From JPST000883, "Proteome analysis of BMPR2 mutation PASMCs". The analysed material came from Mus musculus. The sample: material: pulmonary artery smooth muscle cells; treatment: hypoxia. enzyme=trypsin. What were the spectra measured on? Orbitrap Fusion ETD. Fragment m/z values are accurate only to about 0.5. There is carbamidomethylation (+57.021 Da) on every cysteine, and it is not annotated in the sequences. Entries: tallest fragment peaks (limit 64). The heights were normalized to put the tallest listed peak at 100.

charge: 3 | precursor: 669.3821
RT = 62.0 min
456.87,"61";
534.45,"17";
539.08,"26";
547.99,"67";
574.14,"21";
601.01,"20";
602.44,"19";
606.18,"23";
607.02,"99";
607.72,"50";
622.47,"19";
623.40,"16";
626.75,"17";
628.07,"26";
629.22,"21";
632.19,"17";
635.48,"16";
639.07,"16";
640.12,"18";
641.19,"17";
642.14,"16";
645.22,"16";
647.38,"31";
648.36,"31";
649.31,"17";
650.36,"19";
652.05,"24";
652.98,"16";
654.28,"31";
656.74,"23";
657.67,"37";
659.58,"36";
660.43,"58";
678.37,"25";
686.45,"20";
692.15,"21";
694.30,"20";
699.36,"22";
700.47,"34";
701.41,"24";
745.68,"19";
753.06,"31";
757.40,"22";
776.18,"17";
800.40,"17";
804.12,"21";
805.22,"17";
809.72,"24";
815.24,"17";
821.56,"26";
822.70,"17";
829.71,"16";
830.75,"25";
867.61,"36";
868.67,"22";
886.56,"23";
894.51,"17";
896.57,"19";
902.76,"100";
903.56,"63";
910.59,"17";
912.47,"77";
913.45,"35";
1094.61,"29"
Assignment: GKGLTEIPANLPEGIVEIR
Confidence: near certain
Modified residues: none | Elemental formula: C89H152N24O28 | Theoretical neutral mass: 2005.1208 Da | Cleavages seen: 4 of 18 | From protein: Slit homolog 3 protein (Slit3, Q9WVB4) | Protein positions: 295-313 | Protein's organism: Mus musculus | Neutral mass: 2005.124 Da | Order not fixed by the main ion series: G1-I7, P8-A9, N10-L11, P12-E13, G14-R19
Annotated peaks: [(686.45, "y(6)"), (912.47, "y(8)"), (456.87, "y(8)++"), (654.28, "y(12)++"), (699.36, "b(7)"), (867.61, "b(9)"), (1094.61, "b(11)"), (547.99, "b(11)++"), (894.51, "y(8)-H2O"), (868.67, "b(9) isotope"), (913.45, "y(8) isotope")]